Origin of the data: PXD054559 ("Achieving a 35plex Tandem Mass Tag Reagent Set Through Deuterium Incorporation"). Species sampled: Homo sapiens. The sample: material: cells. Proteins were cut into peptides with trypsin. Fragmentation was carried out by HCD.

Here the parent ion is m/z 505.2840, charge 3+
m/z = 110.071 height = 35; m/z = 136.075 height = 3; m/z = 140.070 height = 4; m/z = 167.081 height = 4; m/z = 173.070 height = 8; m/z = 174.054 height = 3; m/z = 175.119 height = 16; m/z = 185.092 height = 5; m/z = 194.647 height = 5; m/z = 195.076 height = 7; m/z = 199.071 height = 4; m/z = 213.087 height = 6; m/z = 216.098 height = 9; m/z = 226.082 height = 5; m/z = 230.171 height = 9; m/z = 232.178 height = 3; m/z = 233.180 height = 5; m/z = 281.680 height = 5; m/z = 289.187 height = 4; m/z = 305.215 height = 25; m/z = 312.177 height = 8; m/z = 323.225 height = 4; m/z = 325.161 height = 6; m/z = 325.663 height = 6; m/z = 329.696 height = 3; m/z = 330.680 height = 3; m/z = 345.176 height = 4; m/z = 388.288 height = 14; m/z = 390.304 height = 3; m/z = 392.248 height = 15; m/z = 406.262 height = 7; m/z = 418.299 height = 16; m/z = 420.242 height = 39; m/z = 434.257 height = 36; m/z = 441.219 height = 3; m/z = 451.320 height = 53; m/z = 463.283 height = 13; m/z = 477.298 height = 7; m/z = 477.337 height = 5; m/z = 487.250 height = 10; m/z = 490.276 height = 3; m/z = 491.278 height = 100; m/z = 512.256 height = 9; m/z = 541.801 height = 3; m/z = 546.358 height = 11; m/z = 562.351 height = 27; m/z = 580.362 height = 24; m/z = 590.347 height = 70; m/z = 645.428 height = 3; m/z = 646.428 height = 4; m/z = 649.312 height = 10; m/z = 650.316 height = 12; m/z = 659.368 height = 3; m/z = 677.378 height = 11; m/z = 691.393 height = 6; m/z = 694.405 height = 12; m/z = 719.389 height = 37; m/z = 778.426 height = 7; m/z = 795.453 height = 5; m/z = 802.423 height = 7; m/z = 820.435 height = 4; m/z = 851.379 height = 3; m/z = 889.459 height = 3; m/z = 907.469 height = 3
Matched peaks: 451.32 -> y1 +K(+304.21); 580.36 -> y2 +E; 694.41 -> y3 +N; 795.45 -> y4 +T; 420.24 -> b1 +(+304.21)-D; 491.28 -> b2 +A; 590.35 -> b3 +V; 719.39 -> b4 +E; 820.44 -> b5 +T; 281.68 -> y2-H2O 2+; 677.38 -> y3-NH3; 778.43 -> y4-NH3; 907.47 -> y5-NH3; 802.42 -> b5-H2O; 392.25 -> a1; 463.28 -> a2; 562.35 -> a3; 691.39 -> a4; 216.10 -> internal TN; 305.22 -> tag ion
Top hit: (+304.21)-DAVETNEK(+304.21)
Assignment confidence: 0.99
Formula: C52[13C]14H110N12[15N]4O23
Calculated monoisotopic mass: 1512.8281 Da
Error: +1.4 ppm
Share of listed intensity explained: 59%
Bond coverage: 7 of 7
Residues the ladder does not order: none